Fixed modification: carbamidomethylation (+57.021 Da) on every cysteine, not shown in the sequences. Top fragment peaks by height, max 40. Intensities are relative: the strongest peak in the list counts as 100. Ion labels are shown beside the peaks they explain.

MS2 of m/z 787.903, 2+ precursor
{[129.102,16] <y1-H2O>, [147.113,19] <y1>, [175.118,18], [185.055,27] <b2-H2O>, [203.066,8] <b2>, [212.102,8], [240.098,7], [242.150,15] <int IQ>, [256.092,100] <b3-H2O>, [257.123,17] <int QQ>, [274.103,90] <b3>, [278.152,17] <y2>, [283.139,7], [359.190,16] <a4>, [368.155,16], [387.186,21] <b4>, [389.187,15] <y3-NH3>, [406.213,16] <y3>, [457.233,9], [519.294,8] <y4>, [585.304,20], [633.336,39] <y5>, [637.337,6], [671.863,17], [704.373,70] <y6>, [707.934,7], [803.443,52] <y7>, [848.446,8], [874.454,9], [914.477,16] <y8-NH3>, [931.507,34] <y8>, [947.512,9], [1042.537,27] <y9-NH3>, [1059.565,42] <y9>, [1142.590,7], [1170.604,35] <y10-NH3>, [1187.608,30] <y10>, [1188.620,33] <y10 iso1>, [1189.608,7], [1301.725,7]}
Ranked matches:
* DSAIQQQVANLQMK as its M+1 isotope [90%]
Intensity explained: 82%
From protein: Cytoplasmic dynein 1 heavy chain 1 (DYNC1H1, Q14204)
Protein positions: 1229-1242
Protein's organism: Homo sapiens

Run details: The analysed material came from Homo sapiens. The enzyme used for digestion was trypsin. Note that fragmentation was by HCD.